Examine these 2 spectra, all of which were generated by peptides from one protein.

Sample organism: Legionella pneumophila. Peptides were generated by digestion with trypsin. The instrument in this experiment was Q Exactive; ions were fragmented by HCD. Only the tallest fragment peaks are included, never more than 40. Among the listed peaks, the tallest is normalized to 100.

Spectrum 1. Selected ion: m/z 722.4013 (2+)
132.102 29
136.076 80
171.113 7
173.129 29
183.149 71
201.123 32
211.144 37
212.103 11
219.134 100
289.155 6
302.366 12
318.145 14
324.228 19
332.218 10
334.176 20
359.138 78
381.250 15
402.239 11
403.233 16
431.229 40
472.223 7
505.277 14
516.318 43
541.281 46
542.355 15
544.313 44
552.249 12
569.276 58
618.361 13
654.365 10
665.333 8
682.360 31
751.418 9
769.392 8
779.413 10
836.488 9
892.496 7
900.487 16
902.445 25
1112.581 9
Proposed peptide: IGYPIPNM[+15.9949]PIISL
Chance of being right: 99%
Explained peaks:
132.102 29 y1
136.076 80 imm Y
171.113 7 b2
173.129 29 ?
183.149 71 internal-PI-28
201.123 32 y2-18
211.144 37 internal-PI
212.103 11 internal-PN
219.134 100 y2
289.155 6 ?
302.366 12 ?
318.145 14 internal-GYP
324.228 19 internal-PII
332.218 10 y3
334.176 20 b3
359.138 78 internal-PNM[+15.9949]
381.250 15 ?
402.239 11 ?
403.233 16 a4
431.229 40 b4
472.223 7 internal-IPNM[+15.9949]
505.277 14 ?
516.318 43 a5
541.281 46 ?
542.355 15 y5
544.313 44 b5
552.249 12 ?
569.276 58 internal-PIPNM[+15.9949]
618.361 13 ?
654.365 10 ?
665.333 8 ?
682.360 31 internal-PNM[+15.9949]PII
751.418 9 ?
769.392 8 ?
779.413 10 ?
836.488 9 y8-64
892.496 7 ?
900.487 16 y8
902.445 25 b8
1112.581 9 b10

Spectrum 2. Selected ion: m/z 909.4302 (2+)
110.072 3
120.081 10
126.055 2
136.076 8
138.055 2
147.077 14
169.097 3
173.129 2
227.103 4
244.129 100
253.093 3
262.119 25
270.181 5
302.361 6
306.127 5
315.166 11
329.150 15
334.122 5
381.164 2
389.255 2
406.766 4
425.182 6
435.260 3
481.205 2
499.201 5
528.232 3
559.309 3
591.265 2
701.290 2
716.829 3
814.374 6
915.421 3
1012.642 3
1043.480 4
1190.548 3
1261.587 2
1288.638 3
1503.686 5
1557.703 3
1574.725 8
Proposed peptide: HDIDYGLTQFANGAAPQ
Chance of being right: 99%
Explained peaks:
110.072 3 imm H
120.081 10 imm F
126.055 2 ?
136.076 8 imm Y
138.055 2 ?
147.077 14 y1
169.097 3 internal-AP
173.129 2 ?
227.103 4 y2-17
244.129 100 y2
253.093 3 b2
262.119 25 ?
270.181 5 ?
302.361 6 ?
306.127 5 ?
315.166 11 y3
329.150 15 ?
334.122 5 ?
381.164 2 ?
389.255 2 ?
406.766 4 ?
425.182 6 ?
435.260 3 ?
481.205 2 b4
499.201 5 ?
528.232 3 ?
559.309 3 ?
591.265 2 ?
701.290 2 b6
716.829 3 b13^2+
814.374 6 b7
915.421 3 b8
1012.642 3 ?
1043.480 4 b9
1190.548 3 b10
1261.587 2 b11
1288.638 3 ?
1503.686 5 b14
1557.703 3 b15-17
1574.725 8 b15

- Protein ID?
  UPF0422 protein lpg2959 (lpg2959, Q5ZRC3).

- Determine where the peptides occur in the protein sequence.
  IGYPIPNMPIISL (170-182), HDIDYGLTQFANGAAPQ (489-505).

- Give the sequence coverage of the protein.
  Of 530 residues, they cover 30 (6%).